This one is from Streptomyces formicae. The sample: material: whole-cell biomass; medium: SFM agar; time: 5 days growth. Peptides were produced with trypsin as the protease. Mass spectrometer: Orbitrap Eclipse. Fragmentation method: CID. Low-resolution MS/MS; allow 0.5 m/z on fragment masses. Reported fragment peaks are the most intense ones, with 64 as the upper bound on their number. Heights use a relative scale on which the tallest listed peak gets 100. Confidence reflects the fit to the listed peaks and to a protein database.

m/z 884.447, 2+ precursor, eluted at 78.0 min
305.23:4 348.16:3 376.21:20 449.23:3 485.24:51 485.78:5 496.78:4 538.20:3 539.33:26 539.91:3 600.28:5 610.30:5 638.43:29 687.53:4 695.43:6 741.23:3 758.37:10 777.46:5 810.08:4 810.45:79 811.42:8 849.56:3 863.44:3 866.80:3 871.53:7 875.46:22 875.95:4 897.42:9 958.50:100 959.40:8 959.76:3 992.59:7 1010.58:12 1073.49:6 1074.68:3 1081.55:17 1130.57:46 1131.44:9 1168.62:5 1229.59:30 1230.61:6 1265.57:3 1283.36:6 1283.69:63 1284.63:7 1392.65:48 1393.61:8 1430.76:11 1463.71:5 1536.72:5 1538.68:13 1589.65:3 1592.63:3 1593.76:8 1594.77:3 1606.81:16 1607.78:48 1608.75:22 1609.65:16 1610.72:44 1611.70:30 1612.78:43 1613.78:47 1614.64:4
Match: (tmtpro)-AYVGDSIASDFYR
Est. probability: 0.99
Modifications: a TMTpro tag on the N-terminus | Formula: C74[13C]7H119N17[15N]2O25 | Intensity explained: 66% | Order not fixed by the main ion series: none
Assigned peaks:
ion	m/z
b1	376.21
y3	485.24
b2	539.33
y4	600.28
a3	610.30
b3	638.43
y5	687.53
b4	695.43
y6	758.37
b5	810.45
b5 isotope	811.42
y7	871.53
precursor-H2O 2+	875.46
b6	897.42
y8	958.50
y8 isotope	959.40
b7-H2O	992.59
b7	1010.58
y9	1073.49
y9 isotope	1074.68
b8	1081.55
y10	1130.57
y10 isotope	1131.44
b9	1168.62
y11	1229.59
y11 isotope	1230.61
b10-H2O	1265.57
b10	1283.69
b10 isotope	1284.63
y12	1392.65
y12 isotope	1393.61
b11	1430.76
b12	1593.76
b12 isotope	1594.77